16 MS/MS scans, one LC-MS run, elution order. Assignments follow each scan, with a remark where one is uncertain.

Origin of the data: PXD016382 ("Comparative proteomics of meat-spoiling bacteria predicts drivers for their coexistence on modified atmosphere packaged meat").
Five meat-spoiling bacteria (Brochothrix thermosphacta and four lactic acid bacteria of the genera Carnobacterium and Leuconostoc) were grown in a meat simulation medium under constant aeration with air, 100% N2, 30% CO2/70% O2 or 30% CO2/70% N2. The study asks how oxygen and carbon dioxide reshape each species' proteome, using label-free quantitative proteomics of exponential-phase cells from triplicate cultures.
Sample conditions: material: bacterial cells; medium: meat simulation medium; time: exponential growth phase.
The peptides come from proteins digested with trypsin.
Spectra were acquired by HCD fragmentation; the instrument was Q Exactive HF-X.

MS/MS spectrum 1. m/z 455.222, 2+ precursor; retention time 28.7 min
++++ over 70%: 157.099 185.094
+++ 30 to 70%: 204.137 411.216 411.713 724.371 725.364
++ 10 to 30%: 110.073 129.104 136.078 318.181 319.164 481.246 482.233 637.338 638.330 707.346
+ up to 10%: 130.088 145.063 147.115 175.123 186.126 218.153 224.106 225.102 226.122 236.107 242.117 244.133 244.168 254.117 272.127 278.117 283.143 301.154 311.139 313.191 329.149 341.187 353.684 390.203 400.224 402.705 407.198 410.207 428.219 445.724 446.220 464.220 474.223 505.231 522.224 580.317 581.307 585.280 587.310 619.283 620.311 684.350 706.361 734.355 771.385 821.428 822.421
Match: no peptide assigned

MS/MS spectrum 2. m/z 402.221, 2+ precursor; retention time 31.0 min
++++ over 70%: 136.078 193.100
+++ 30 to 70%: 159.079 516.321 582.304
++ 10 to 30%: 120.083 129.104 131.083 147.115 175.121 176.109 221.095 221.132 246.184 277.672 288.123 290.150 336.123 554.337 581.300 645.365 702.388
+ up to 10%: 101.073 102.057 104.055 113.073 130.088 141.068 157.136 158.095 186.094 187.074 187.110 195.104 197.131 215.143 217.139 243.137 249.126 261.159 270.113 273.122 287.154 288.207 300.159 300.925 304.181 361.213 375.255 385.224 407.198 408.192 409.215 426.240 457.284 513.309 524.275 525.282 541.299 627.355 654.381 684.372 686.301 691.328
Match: TGELIDR (confidence 90%)
Fragment matches: 102.057 = imm(E) | 131.083 = a2+ | 141.068 = b2-H2O+ | 158.095 = y1-NH3+ | 159.079 = b2+ | 175.121 = y1+ | 270.113 = b3-H2O+ | 273.122 = y2-NH3+ | 288.123 = b3+ | 290.150 = y2+ | 300.159 = int GEL | 385.224 = y3-H2O+ | 516.321 = y4+ | 627.355 = y5-H2O+ | 645.365 = y5+ | 684.372 = y6-H2O+ | 702.388 = y6+

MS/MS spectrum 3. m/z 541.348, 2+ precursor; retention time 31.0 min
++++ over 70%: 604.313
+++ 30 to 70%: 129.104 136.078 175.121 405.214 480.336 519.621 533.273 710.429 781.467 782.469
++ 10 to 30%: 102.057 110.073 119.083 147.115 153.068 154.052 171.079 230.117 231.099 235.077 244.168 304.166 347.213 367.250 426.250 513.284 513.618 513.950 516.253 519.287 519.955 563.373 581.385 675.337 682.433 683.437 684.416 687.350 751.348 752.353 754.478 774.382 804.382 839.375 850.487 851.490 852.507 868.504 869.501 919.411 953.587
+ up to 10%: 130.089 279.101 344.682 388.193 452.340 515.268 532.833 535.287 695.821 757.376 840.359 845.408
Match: KGLVIQQAPK (confidence 90%)
Fragment matches: 130.089 = y1-NH3+ | 147.115 = y1+ | 244.168 = y2+ | 532.833 = parent-NH3++ | 684.416 = y6+ | 953.587 = y9+

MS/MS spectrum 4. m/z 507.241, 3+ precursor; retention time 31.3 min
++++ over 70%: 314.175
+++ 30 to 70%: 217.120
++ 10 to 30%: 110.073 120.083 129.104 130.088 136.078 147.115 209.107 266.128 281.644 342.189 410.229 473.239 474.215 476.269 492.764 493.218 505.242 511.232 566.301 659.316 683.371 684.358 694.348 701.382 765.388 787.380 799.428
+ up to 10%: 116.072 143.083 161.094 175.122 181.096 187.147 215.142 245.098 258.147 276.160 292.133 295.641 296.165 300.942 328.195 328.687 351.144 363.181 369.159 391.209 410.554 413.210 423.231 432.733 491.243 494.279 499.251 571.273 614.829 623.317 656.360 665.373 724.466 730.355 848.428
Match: HASNTPM(ox)AAEAFEK (confidence 99%)
Fragment matches: 110.073 = imm(H) | 120.083 = imm(F) | 129.104 = y1-H2O+ | 130.088 = y1-NH3+ | 147.115 = y1+ | 209.107 = b2+ | 258.147 = y2-H2O+ | 276.160 = y2+ | 295.641 = b6-H2O++ | 369.159 = b7-H2O++ | 423.231 = y3+ | 493.218 = b5-H2O+ | 505.242 = y9++ | 511.232 = b5+ | 623.317 = y5+ | 694.348 = y6+ | 765.388 = y7+ | 848.428 = y8-CH4SO+

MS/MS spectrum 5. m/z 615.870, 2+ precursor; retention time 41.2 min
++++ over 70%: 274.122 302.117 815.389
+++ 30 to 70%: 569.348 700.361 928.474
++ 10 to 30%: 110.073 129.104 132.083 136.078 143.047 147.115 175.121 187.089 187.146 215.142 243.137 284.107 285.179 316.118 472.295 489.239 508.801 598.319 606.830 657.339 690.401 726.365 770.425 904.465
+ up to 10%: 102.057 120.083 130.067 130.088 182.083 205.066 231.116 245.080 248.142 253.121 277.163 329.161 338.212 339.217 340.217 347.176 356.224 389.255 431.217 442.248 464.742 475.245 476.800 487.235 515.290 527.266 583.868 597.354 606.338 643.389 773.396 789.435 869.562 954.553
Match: TLM(ox)LIKPDGVK (confidence 90%)
Fragment matches: 129.104 = y1-H2O+ | 130.088 = y1-NH3+ | 147.115 = y1+ | 187.146 = a2+ | 215.142 = b2+ | 476.800 = y9-CH4SO++ | 508.801 = y9++ | 515.290 = y5+ | 583.868 = parent-CH4SO++ | 643.389 = y6+ | 869.562 = y8+

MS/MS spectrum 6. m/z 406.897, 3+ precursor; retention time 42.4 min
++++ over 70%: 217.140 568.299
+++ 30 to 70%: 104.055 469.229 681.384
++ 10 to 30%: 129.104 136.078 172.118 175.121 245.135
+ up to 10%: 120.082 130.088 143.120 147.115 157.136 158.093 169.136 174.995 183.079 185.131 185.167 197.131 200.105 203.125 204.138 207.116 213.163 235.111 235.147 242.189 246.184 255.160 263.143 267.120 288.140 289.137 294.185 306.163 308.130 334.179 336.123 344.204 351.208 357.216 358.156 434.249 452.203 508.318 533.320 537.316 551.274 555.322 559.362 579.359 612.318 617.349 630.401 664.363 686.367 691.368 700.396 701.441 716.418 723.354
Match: KLDPTMVGMVK (confidence 90%)
Fragment matches: 104.055 = imm(M) | 129.104 = y1-H2O+ | 130.088 = y1-NH3+ | 147.115 = y1+ | 242.189 = b2+ | 246.184 = y2+ | 357.216 = b3+ | 434.249 = y4+ | 533.320 = y5+ | 537.316 = b5-H2O+ | 555.322 = b5+ | 664.363 = y6+ | 686.367 = b6+

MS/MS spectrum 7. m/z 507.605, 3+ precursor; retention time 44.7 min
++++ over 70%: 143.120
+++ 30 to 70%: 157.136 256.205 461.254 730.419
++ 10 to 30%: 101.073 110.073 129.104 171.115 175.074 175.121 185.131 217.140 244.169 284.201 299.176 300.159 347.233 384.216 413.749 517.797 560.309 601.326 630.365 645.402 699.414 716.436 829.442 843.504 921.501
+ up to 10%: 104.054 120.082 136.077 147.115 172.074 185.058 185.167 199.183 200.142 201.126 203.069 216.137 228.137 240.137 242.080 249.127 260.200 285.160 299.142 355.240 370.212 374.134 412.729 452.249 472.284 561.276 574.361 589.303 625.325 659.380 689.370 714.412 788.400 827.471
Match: DSGNILPGHGGILDR (confidence 99%)
Fragment matches: 110.073 = imm(H) | 175.074 = a2+ | 175.121 = y1+ | 185.058 = b2-H2O+ | 203.069 = b2+ | 242.080 = b3-H2O+ | 374.134 = b4+ | 384.216 = y7++ | 412.729 = y8++ | 452.249 = y9-H2O++ | 461.254 = y9++ | 517.797 = y10++ | 630.365 = y6+ | 921.501 = y9+
Likely also present: GLQAANISKL (2+), giving 171.115 = b2+ | 260.200 = y2+ | 299.176 = b3+ | 347.233 = y3+ | 370.212 = b4+ | 574.361 = y5+ | 645.402 = y6+ | 716.436 = y7+

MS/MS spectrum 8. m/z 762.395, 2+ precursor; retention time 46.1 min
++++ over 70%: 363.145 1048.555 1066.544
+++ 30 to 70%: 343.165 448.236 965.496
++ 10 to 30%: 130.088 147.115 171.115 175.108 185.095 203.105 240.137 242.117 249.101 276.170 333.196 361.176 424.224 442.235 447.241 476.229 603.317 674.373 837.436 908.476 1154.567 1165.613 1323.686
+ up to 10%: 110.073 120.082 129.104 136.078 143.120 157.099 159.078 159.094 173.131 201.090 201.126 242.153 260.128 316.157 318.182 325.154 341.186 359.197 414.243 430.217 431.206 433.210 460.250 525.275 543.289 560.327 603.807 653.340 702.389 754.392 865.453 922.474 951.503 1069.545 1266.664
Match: (pyro)-QHNIPGLYQVDTR (confidence 90%)
Fragment matches: 110.073 = imm(H) | 136.078 = imm(Y) | 249.101 = b2+ | 276.170 = y2+ | 316.157 = int VDT | 343.165 = int QVD | 363.145 = b3+ | 448.236 = a4+ | 476.229 = b4+ | 951.503 = y8+ | 1048.555 = y9+
Likely also present: TTGTVTGAYNLNWK (2+), giving 147.115 = y1+ | 203.105 = b2+ | 260.128 = b3+ | 333.196 = y2+ | 361.176 = b4+ | 447.241 = y3+ | 560.327 = y4+ | 674.373 = y5+ | 837.436 = y6+ | 908.476 = y7+ | 965.496 = y8+ | 1066.544 = y9+ | 1165.613 = y10+ | 1266.664 = y11+ | 1323.686 = y12+

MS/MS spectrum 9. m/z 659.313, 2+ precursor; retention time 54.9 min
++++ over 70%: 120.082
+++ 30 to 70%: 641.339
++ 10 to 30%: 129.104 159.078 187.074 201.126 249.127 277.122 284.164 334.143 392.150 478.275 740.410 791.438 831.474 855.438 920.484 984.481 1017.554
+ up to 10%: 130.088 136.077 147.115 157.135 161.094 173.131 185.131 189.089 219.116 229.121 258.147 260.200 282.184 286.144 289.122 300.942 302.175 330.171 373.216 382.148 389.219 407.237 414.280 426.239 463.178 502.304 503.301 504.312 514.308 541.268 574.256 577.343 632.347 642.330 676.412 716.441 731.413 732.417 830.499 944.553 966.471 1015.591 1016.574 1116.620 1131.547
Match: DAFEDVYAM(ox)LK (confidence 99%)
Fragment matches: 120.082 = imm(F) | 129.104 = y1-H2O+ | 130.088 = y1-NH3+ | 136.077 = imm(Y) | 147.115 = y1+ | 159.078 = a2+ | 187.074 = b2+ | 219.116 = int AF | 249.127 = int FE-CO | 260.200 = y2+ | 277.122 = int FE | 334.143 = b3+ | 382.148 = int YAM(ox) | 392.150 = int FED | 407.237 = y3+ | 478.275 = y4+ | 577.343 = y5-CH4SO+ | 641.339 = y5+ | 676.412 = y6-CH4SO+ | 740.410 = y6+ | 791.438 = y7-CH4SO+ | 855.438 = y7+ | 920.484 = y8-CH4SO+ | 966.471 = y8-H2O+ | 984.481 = y8+ | 1131.547 = y9+
Likely also present: TSLAIDTILNQK (2+), giving 189.089 = b2+ | 302.175 = b3+ | 389.219 = y3+ | 502.304 = y4+ | 716.441 = y6+ | 944.553 = y8+ | 1015.591 = y9+

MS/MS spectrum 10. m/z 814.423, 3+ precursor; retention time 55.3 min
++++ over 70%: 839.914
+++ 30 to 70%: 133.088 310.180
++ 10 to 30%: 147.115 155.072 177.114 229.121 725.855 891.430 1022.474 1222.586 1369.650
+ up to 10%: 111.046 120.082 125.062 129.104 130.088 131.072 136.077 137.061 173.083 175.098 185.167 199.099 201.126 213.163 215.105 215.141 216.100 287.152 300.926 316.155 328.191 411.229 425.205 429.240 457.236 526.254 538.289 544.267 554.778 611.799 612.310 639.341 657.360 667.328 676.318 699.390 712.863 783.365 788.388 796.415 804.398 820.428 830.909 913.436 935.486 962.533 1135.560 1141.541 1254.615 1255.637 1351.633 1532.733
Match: no reliable match

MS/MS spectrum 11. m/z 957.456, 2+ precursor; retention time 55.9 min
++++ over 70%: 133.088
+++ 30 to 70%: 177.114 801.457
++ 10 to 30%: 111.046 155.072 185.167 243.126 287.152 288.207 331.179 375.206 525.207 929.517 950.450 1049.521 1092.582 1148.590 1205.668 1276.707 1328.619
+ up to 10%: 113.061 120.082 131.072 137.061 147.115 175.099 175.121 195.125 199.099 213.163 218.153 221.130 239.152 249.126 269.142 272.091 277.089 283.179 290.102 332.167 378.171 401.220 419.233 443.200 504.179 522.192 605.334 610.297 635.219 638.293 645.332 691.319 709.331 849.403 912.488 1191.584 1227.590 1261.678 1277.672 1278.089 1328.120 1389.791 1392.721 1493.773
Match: DSSMTMLVVTHEMSFAK (confidence 90%)
Fragment matches: 120.082 = imm(F) | 147.115 = y1+ | 218.153 = y2+ | 272.091 = b3-H2O+ | 290.102 = b3+ | 504.179 = b5-H2O+ | 522.192 = b5+ | 635.219 = b6-H2O+ | 849.403 = y7+ | 950.450 = y8+ | 1049.521 = y9+ | 1148.590 = y10+ | 1261.678 = y11+ | 1392.721 = y12+ | 1493.773 = y13+
Likely also present: TFEM(ox)IALYQPVTTDLR (2+), giving 175.121 = y1+ | 249.126 = b2+ | 288.207 = y2+ | 378.171 = b3+ | 525.207 = b4+ | 605.334 = y5+ | 638.293 = b5+ | 709.331 = b6+ | 801.457 = y7+ | 929.517 = y8+ | 1092.582 = y9+ | 1205.668 = y10+ | 1276.707 = y11+ | 1389.791 = y12+

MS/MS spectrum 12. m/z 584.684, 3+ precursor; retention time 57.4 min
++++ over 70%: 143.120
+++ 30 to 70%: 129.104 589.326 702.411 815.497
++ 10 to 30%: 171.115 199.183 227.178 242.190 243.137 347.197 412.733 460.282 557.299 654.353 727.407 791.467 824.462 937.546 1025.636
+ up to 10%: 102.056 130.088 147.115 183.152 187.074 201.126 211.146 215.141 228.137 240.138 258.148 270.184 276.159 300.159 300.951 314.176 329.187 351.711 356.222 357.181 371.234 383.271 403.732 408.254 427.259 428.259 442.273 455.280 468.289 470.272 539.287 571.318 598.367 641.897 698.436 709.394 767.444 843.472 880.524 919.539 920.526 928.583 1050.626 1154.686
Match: GIGELKEPIILELAEK (confidence 99%)
Fragment matches: 102.056 = imm(E) | 129.104 = y1-H2O+ | 130.088 = y1-NH3+ | 143.120 = a2+ | 147.115 = y1+ | 171.115 = b2+ | 183.152 = int PI-CO | 187.074 = int GE | 199.183 = int II-CO | 211.146 = int PI | 215.141 = int EL-CO | 227.178 = int II | 228.137 = b3+ | 242.190 = int LK | 243.137 = int EL | 258.148 = y2-H2O+ | 276.159 = y2+ | 300.159 = int IGE | 314.176 = int ELA | 329.187 = y3-H2O+ | 347.197 = y3+ | 351.711 = y6++ | 356.222 = int ILE | 357.181 = b4+ | 371.234 = int ELK | 403.732 = b8-H2O++ | 408.254 = y7++ | 412.733 = b8++ | 427.259 = int LELA | 428.259 = int GELK | 442.273 = y4-H2O+ | 460.282 = y4+ | 468.289 = int LKEP | 571.318 = y5-H2O+ | 589.326 = y5+ | 598.367 = b6+ | 641.897 = y11++ | 698.436 = y12++ | 702.411 = y6+ | 709.394 = b7-H2O+ | 727.407 = b7+ | 791.467 = y14++ | 815.497 = y7+ | 824.462 = b8+ | 919.539 = b9-H2O+ | 920.526 = b9-NH3+ | 928.583 = y8+ | 937.546 = b9+ | 1025.636 = y9+ | 1050.626 = b10+ | 1154.686 = y10+

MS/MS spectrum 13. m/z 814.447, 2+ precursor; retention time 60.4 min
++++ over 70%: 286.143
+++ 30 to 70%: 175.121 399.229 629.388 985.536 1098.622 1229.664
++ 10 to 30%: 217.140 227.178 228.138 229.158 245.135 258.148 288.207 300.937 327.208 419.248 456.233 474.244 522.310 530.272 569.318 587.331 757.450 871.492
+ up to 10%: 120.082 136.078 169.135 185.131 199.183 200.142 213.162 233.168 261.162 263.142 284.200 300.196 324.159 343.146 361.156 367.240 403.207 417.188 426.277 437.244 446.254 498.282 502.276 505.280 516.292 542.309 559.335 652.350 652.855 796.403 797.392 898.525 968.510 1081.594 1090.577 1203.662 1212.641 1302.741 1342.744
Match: DGLLMLNNQPLMIR (confidence 99%)
Fragment matches: 175.121 = y1+ | 199.183 = int LL-CO | 217.140 = int LM-CO | 227.178 = int LL | 245.135 = int LM | 258.148 = a3+ | 284.200 = int GLL | 286.143 = b3+ | 288.207 = y2+ | 399.229 = b4+ | 419.248 = y3+ | 502.276 = a5+ | 530.272 = b5+ | 629.388 = y5+ | 757.450 = y6+ | 871.492 = y7+ | 968.510 = y8-NH3+ | 985.536 = y8+ | 1081.594 = y9-NH3+ | 1098.622 = y9+ | 1212.641 = y10-NH3+ | 1229.664 = y10+ | 1342.744 = y11+
Likely also present: NIVVLGSLNVDNIMK (2+), giving 228.138 = b2+ | 327.208 = b3+ | 426.277 = b4+ | 1090.577 = y10+ | 1203.662 = y11+

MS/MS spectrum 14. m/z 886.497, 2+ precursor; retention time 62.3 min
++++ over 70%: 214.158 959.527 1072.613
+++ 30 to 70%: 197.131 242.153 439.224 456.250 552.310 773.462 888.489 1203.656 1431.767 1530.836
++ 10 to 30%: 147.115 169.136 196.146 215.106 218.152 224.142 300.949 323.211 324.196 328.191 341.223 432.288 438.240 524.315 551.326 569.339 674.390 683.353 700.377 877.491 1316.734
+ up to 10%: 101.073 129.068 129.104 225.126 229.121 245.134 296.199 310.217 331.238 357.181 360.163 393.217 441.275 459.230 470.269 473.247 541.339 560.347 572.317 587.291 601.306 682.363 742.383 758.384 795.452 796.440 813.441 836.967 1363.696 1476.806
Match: QIVDLMLADVNQTLAK (confidence 99%)
Fragment matches: 101.073 = a1+ | 129.104 = y1-H2O+ | 147.115 = y1+ | 214.158 = a2+ | 215.106 = int VD | 218.152 = y2+ | 224.142 = b2-H2O+ | 225.126 = b2-NH3+ | 229.121 = int DL | 242.153 = b2+ | 245.134 = int LM | 323.211 = b3-H2O+ | 324.196 = b3-NH3+ | 328.191 = int IVD | 331.238 = y3+ | 341.223 = b3+ | 360.163 = int DLM | 432.288 = y4+ | 438.240 = b4-H2O+ | 439.224 = b4-NH3+ | 441.275 = int IVDL | 456.250 = b4+ | 459.230 = int VDLM | 473.247 = int DLML | 541.339 = a5+ | 551.326 = b5-H2O+ | 552.310 = b5-NH3+ | 560.347 = y5+ | 569.339 = b5+ | 674.390 = y6+ | 682.363 = b6-H2O+ | 683.353 = b6-NH3+ | 700.377 = b6+ | 773.462 = y7+ | 795.452 = b7-H2O+ | 796.440 = b7-NH3+ | 877.491 = parent-H2O++ | 888.489 = y8+ | 959.527 = y9+ | 1072.613 = y10+ | 1203.656 = y11+ | 1316.734 = y12+ | 1431.767 = y13+ | 1530.836 = y14+

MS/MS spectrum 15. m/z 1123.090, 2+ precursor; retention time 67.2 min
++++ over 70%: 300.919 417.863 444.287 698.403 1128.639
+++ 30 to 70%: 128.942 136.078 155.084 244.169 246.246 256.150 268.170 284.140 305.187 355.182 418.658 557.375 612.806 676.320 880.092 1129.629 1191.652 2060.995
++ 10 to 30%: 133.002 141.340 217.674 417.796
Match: no reliable match

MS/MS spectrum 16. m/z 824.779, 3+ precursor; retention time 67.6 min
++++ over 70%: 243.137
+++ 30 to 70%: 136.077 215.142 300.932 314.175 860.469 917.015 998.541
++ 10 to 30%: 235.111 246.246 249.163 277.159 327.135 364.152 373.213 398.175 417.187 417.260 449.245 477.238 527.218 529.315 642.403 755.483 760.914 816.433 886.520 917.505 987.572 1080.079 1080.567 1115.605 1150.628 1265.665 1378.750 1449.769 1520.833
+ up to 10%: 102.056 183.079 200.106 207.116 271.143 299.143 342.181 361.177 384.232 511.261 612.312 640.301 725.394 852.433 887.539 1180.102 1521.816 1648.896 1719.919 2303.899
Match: IEAYYIAQAALDYTMILRPEK (confidence 99%)
Fragment matches: 102.056 = imm(E) | 136.077 = imm(Y) | 200.106 = int AQ | 207.116 = int AY-CO | 215.142 = a2+ | 235.111 = int AY | 243.137 = b2+ | 249.163 = int YI-CO | 271.143 = int AQA | 277.159 = int YI | 299.143 = int YY-CO | 314.175 = b3+ | 327.135 = int YY | 342.181 = int AQAA | 364.152 = int EAY | 373.213 = y3+ | 398.175 = int AYY | 449.245 = a4+ | 477.238 = b4+ | 511.261 = int AYYI | 527.218 = int EAYY | 529.315 = y4+ | 612.312 = a5+ | 640.301 = b5+ | 642.403 = y5+ | 725.394 = y12++ | 755.483 = y6+ | 760.914 = y13++ | 816.433 = y14-NH3++ | 860.469 = y15++ | 886.520 = y7+ | 917.015 = y16++ | 987.572 = y8+ | 998.541 = y17++ | 1080.079 = y18++ | 1115.605 = y19++ | 1150.628 = y9+ | 1180.102 = y20++ | 1265.665 = y10+ | 1378.750 = y11+ | 1449.769 = y12+ | 1520.833 = y13+ | 1648.896 = y14+ | 1719.919 = y15+